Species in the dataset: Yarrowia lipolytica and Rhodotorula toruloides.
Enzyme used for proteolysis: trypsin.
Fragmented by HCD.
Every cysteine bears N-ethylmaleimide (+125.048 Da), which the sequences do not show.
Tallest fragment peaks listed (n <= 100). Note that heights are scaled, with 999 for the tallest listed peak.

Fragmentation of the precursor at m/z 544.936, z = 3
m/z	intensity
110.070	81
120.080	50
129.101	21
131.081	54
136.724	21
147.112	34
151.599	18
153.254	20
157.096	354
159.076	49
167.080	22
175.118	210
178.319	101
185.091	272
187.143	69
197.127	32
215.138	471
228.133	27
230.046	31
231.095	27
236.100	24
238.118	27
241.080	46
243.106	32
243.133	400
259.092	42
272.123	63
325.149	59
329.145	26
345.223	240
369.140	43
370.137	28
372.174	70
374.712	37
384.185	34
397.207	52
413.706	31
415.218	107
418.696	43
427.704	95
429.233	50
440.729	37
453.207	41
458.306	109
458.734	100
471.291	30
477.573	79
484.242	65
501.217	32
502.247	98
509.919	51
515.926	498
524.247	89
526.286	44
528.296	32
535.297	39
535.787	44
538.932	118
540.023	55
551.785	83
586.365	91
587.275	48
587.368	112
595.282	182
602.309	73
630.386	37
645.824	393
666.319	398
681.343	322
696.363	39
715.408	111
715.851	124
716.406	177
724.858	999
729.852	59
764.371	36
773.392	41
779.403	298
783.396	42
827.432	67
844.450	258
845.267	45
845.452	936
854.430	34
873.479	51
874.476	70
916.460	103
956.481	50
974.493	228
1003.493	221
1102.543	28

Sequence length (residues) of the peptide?
Number of residues: 16.

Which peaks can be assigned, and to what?
y1 175.118; y3 453.207; y4 524.247; y5 595.282; y6 666.319; y7 779.403; y8 916.460; y8^2 458.734; y9 1003.493; y9^2 502.247; y10^2 551.785; y11^2 602.309; y12^2 645.824; y13^2 681.343; y14^2 724.858; y15^2 773.392; y15^3 515.926; b2 185.091; b3 272.123; b9^2 427.704; b10^2 484.242; b15^2 729.852; y14-H2O^2 715.851; y15-H2O^2 764.371; b2-H2O 167.080; b4-H2O 325.149; b9-H2O^2 418.696; a2 157.096; prec-H2O^3 538.932; int(SA-CO) 131.081; int(SA) 159.076; imm H 110.070

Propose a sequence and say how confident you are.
{"SPSASTVSHLAAAYDR": "99%"}
Probable co-eluting peptide: LEEEQLGLR (2+, m/z 543.79): b2 243.133; y3 345.223; b3 372.174; y4 458.306; b4 501.217; y5 586.365; y6 715.408; y7 844.450